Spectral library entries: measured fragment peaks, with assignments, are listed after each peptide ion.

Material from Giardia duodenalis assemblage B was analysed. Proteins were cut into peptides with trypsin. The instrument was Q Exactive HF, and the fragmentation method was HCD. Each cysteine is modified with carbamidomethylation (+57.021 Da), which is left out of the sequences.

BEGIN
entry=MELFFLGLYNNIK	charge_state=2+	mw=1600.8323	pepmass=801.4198
261.090   1.000 (b2) / 120.081   0.552 (F immonium) / 821.451   0.547 (y7) / 136.076   0.479 (Y immonium) / 374.175   0.471 (b3) / 1081.600   0.440 (y9) /
129.102   0.433 (y1-H2O) / 934.529   0.384 (y8) / 243.133   0.355 (int(EL)) / 215.139   0.339 (int(EL-CO)) / 924.484   0.334 / 233.095   0.314 (a2) /
458.272   0.308 / 651.350   0.269 (y5) / 302.314   0.243 / 246.127   0.240 / 226.119   0.216 / 1228.667   0.206 (y10) /
228.134   0.201 (int(NI)) / 201.124   0.192 / 302.357   0.191 / 147.113   0.184 (y1) / 175.119   0.181 / 233.165   0.177 (int(LF-CO)) /
159.092   0.167 / 402.182   0.167 / 173.129   0.164 / 880.507   0.156 / 274.121   0.154 / 777.377   0.149 /
1088.529   0.148 / 197.128   0.143 / 261.158   0.138 (int(LF)) / 235.108   0.131 / 200.139   0.129 (int(NI-CO)) / 463.250   0.126 /
343.160   0.122 / 488.284   0.118 (y4) / 130.086   0.117 (y1-NH3) / 295.144   0.115 (int(FF)) / 169.098   0.115 / 1087.554   0.115 /
462.750   0.113 / 744.020   0.111 / 242.152   0.109 / 188.074   0.106 / 260.107   0.102 / 675.348   0.102 /
493.248   0.100 (a4) / 242.186   0.100 (y2-H2O) / 282.182   0.099 / 779.374   0.098 / 278.114   0.098 (int(YN)) / 213.158   0.097 /
261.119   0.097 / 357.221   0.096 / 699.380   0.096 / 1187.584   0.095 / 185.165   0.093 / 199.180   0.093 /
1341.750   0.088 (y11) / 183.114   0.088 / 521.241   0.086 (b4) / 1202.589   0.085
END
Certainty: very high, 99%

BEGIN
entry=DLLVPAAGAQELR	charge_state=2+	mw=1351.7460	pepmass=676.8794
912.490   1.000 (y9) / 229.118   0.674 (b2) / 342.202   0.470 (b3) / 201.123   0.368 (a2) / 748.436   0.277 / 173.128   0.235 /
120.081   0.179 / 129.102   0.155 / 877.480   0.141 / 143.118   0.137 / 456.750   0.131 (y9++) / 240.134   0.113 (int(PAA)) /
147.113   0.105 / 258.145   0.094 / 276.132   0.085 / 171.113   0.084 / 1152.606   0.084 / 868.416   0.082 /
175.119   0.081 (y1) / 744.406   0.079 (y7) / 1005.536   0.077 / 981.507   0.071 / 815.429   0.066 (y8) / 136.076   0.061 /
1011.550   0.060 (y10) / 353.218   0.059 / 243.135   0.059 (int(EL)) / 417.187   0.056 / 405.179   0.052 / 1181.613   0.051 /
878.464   0.050 / 169.097   0.050 (int(PA)) / 199.181   0.049 (int(LL-CO)) / 288.204   0.049 (y2) / 625.291   0.048 / 260.197   0.047 /
462.231   0.047 / 755.344   0.045 / 859.454   0.044 / 867.408   0.042 / 416.187   0.041 / 130.086   0.040 /
165.102   0.040 / 302.350   0.040 / 185.165   0.039 / 227.176   0.038 (int(LL)) / 141.102   0.038 (int(PA-CO)) / 673.362   0.038 (y6) /
186.123   0.038 / 287.142   0.038 / 297.179   0.035 / 197.128   0.035 (int(VP)) / 314.207   0.034 (a3) / 101.385   0.034 /
441.270   0.034 (b4) / 104.053   0.032 / 1022.517   0.032 / 169.133   0.031 (int(VP-CO)) / 215.141   0.030 (int(EL-CO)) / 101.071   0.030 (Q immonium) /
302.309   0.029 / 110.072   0.028 / 980.508   0.027 / 214.118   0.026
END
Certainty: very high, 99%

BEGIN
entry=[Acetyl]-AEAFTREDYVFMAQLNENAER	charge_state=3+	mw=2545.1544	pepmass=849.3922
1224.551   1.000 (b10) / 732.326   0.786 (y6) / 1125.483   0.725 (b9) / 845.410   0.609 (y7) / 1371.620   0.566 (b11) / 962.420   0.534 (b8) /
1044.505   0.529 (y9) / 973.468   0.450 (y8) / 1175.550   0.215 (y10) / 489.241   0.210 (y4) / 175.119   0.203 (y1) / 956.445   0.188 (y8-NH3) /
618.283   0.166 (y5) / 1322.613   0.165 (y11) / 1196.561   0.164 (a10) / 612.781   0.140 (b10++) / 563.244   0.125 (b9++) / 251.121   0.125 (int(FM-CO)) /
1502.649   0.123 (b12) / 1027.501   0.122 / 279.117   0.120 (int(FM)) / 200.103   0.119 (int(AQ)) / 243.097   0.106 (b2) / 1343.623   0.102 (a11) /
478.231   0.101 (y8-H2O++) / 1028.548   0.096 / 314.134   0.096 (b3) / 715.298   0.095 (y6-NH3) / 1573.698   0.089 (b13) / 203.118   0.089 /
304.161   0.086 (y2) / 331.144   0.085 (int(MAQ)) / 1373.613   0.079 / 1323.589   0.077 / 375.199   0.077 (y3) / 302.345   0.075 /
1026.535   0.063 / 847.405   0.060 / 828.389   0.059 (y7-NH3) / 743.297   0.059 / 203.085   0.059 (int(MA)) / 219.149   0.056 (int(VF-CO)) /
955.462   0.056 (y8-H2O) / 350.152   0.054 (int(FMA)) / 1009.463   0.050 / 686.309   0.050 (b11++) / 1158.510   0.049 (y10-NH3) / 175.090   0.048 (int(MA-CO)) /
1545.668   0.041 / 718.348   0.039 (b6) / 247.144   0.038 (int(VF)) / 714.316   0.038 (y6-H2O) / 1474.646   0.037 / 461.203   0.036 (b4) /
600.271   0.036 (y5-H2O) / 1701.746   0.034 (b14) / 1702.711   0.034 / 344.202   0.032 / 214.154   0.031 / 213.160   0.029 /
472.215   0.028 (y4-NH3) / 183.076   0.027 / 653.281   0.027 / 1575.676   0.027
END
Certainty: very high, 99%